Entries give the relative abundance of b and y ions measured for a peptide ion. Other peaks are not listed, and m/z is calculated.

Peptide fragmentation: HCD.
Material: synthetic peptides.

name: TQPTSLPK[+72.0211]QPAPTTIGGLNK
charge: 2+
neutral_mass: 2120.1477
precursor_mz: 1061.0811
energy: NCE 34
peak_mz: [1606.916, 1493.832, 1396.779, 1068.605, 900.515, 747.420, 702.414, 628.330, 601.367, 488.283, 431.261, 261.156, 230.114, 147.113]
y: [5.7, 86.5, 5.6, 100.0, 45.3, 4.9, 8.8, 4.3, 6.0, 23.3, 4.5, 4.8, 24.2, 27.5]
assignment: ["y(15)", "y(14)", "y(13)", "y(11)", "y(9)", "y(14)(2+)", "y(7)", "b(6)", "y(6)", "y(5)", "y(4)", "y(2)", "b(2)", "y(1)"]

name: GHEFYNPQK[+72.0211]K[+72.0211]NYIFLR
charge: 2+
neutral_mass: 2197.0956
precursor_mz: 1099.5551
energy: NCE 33
peak_mz: [1874.980, 1727.911, 1564.848, 1450.805, 1353.753, 1225.694, 1173.532, 1025.578, 973.416, 825.462, 748.305, 725.906, 711.419, 634.262, 548.355, 471.199, 435.271, 324.130, 288.203, 195.088, 175.119]
y: [13.0, 21.7, 42.0, 100.0, 7.1, 12.5, 3.3, 15.5, 3.6, 10.2, 18.6, 4.8, 6.0, 17.1, 7.5, 28.3, 15.9, 87.9, 4.4, 71.1, 16.6]
assignment: ["y(13)", "y(12)", "y(11)", "y(10)", "y(9)", "y(8)", "b(9)", "y(7)", "b(8)", "y(6)", "b(6)", "y(10)(2+)", "y(5)", "b(5)", "y(4)", "b(4)", "y(3)", "b(3)", "y(2)", "b(2)", "y(1)"]

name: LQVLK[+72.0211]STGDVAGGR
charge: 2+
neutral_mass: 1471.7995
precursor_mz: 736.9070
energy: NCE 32
peak_mz: [1359.723, 1231.664, 1184.652, 1132.596, 1019.512, 1014.547, 819.396, 741.451, 732.363, 654.419, 631.316, 616.336, 574.294, 566.801, 510.259, 459.267, 454.302, 410.201, 360.199, 341.218, 289.162, 242.150, 232.140, 175.119]
y: [0.2, 32.1, 0.6, 32.7, 39.5, 0.4, 79.1, 0.8, 17.2, 2.7, 11.4, 0.3, 4.0, 0.9, 4.3, 17.4, 7.1, 0.3, 11.3, 50.0, 7.7, 100.0, 2.9, 7.5]
assignment: ["y(13)", "y(12)", "b(11)", "y(11)", "y(10)", "b(9)", "y(9)", "b(6)", "y(8)", "b(5)", "y(7)", "y(12)(2+)", "y(6)", "y(11)(2+)", "y(10)(2+)", "y(5)", "b(4)", "y(9)(2+)", "y(4)", "b(3)", "y(3)", "b(2)", "y(2)", "y(1)"]

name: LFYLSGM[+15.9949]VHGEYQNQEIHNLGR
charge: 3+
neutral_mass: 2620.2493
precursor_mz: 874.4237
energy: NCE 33
peak_mz: [1694.799, 1557.740, 1541.709, 1500.719, 1371.676, 1224.076, 1208.613, 1181.056, 1099.524, 1080.554, 1042.982, 999.466, 966.512, 897.438, 847.903, 838.453, 779.374, 709.410, 596.326, 532.765, 459.267, 424.223, 345.224, 298.667, 261.160, 232.140, 175.119]
y: [6.1, 37.7, 5.2, 5.3, 18.9, 5.9, 10.8, 20.4, 8.7, 22.5, 25.1, 7.3, 15.2, 9.6, 40.0, 20.8, 10.5, 23.7, 46.4, 4.0, 27.8, 38.6, 15.4, 11.5, 100.0, 17.9, 27.0]
assignment: ["y(14)", "y(13)", "b(13)", "y(12)", "y(11)", "b(21)(2+)", "y(10)", "y(20)(2+)", "y(19)(2+)", "y(9)", "y(18)(2+)", "y(17)(2+)", "y(8)", "y(15)(2+)", "y(14)(2+)", "y(7)", "y(13)(2+)", "y(6)", "y(5)", "b(9)(2+)", "y(4)", "b(3)", "y(3)", "y(5)(2+)", "b(2)", "y(2)", "y(1)"]

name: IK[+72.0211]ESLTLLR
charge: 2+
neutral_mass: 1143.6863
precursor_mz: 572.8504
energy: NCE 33
peak_mz: [1031.609, 831.493, 702.451, 615.419, 516.308, 502.335, 443.250, 401.287, 314.207, 288.203, 175.119]
y: [31.5, 100.0, 40.6, 6.8, 7.8, 9.8, 4.6, 2.1, 23.4, 6.4, 20.8]
assignment: ["y(8)", "y(7)", "y(6)", "y(5)", "y(8)(2+)", "y(4)", "b(3)", "y(3)", "b(2)", "y(2)", "y(1)"]

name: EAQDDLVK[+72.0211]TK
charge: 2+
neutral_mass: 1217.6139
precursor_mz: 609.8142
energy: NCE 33
peak_mz: [1089.579, 1018.542, 890.483, 775.456, 672.284, 660.429, 559.199, 547.345, 509.774, 448.277, 330.718, 329.146, 248.160, 201.087, 147.113]
y: [2.2, 13.5, 66.6, 34.4, 0.8, 29.1, 1.2, 53.3, 1.7, 100.0, 0.6, 4.0, 36.1, 7.1, 12.9]
assignment: ["y(9)", "y(8)", "y(7)", "y(6)", "b(6)", "y(5)", "b(5)", "y(4)", "y(8)(2+)", "y(3)", "y(5)(2+)", "b(3)", "y(2)", "b(2)", "y(1)"]